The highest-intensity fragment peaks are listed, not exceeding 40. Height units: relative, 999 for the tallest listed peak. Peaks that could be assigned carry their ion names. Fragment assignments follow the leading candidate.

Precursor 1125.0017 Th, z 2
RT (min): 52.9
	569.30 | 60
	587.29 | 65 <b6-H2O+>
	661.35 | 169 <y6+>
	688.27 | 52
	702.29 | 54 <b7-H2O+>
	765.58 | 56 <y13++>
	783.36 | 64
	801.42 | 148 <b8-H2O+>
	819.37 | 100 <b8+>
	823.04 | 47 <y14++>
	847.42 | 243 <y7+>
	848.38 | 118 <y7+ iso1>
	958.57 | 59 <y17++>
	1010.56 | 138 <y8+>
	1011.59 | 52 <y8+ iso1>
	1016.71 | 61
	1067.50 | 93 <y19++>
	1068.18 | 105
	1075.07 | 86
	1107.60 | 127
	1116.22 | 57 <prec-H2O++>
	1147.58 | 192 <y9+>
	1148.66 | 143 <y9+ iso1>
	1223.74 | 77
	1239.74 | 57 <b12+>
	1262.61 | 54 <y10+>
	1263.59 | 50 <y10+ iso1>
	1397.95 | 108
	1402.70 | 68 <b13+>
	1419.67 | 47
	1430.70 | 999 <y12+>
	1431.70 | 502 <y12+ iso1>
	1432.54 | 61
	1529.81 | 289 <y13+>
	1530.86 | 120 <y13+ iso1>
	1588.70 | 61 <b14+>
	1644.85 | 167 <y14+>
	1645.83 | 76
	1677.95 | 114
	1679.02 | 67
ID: DSMGTIDVPADHYWGAQTER (confidence 99%)
PTMs: none; Formula: C96H141N27O34S; Error: +1.5 ppm; Cleavages seen: 10 of 19; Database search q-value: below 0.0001; Protein: Fumarate hydratase class II (fumC, U1FE75); Organism: Cutibacterium granulosum; Observed mass: 2247.989 Da

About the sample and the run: The sample was obtained from Cutibacterium granulosum DSM 20700. Proteins were proteolysed with trypsin. The measurements used Orbitrap Fusion Lumos as the mass spectrometer and CID for fragmentation. MS2 resolution: low (0.5 m/z tolerance).